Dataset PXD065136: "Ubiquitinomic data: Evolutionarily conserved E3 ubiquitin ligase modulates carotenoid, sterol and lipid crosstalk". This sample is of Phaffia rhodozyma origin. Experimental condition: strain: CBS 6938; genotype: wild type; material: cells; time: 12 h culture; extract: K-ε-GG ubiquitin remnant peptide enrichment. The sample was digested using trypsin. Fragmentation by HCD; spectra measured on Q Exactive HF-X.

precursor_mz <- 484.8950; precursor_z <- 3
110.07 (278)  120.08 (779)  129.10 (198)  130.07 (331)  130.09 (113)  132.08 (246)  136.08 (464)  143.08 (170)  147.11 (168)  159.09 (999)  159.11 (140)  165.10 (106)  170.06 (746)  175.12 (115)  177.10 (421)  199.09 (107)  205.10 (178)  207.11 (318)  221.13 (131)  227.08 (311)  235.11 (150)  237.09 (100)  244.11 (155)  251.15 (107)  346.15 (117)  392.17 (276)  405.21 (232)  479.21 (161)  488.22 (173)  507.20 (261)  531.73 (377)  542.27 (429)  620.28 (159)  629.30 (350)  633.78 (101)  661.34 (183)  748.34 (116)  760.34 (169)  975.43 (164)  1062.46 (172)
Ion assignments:
mz,ion
175.12,y1
392.17,y3
507.20,y4
620.28,y5
748.34,y7
251.15,b2
542.27,b4
110.07,imm H
136.08,imm Y
Suggested sequence: HIYQYGALDGC[Carbamidomethyl]R
ID confidence: confident
Mods: carbamidomethylation on C11 | Chemical formula: C63H93N19O19S | Monoisotopic mass: 1451.6616 Da | Matched intensity: 21% | Source protein: Early meiotic induction protein 1 (A0A0F7SKY5) | Location: 100-111 | Taxon: Phaffia rhodozyma | Measured neutral mass: 1451.663 Da | Order not fixed by the main ion series: H1-I2, Y3-Q4, G6-A7, G10-C11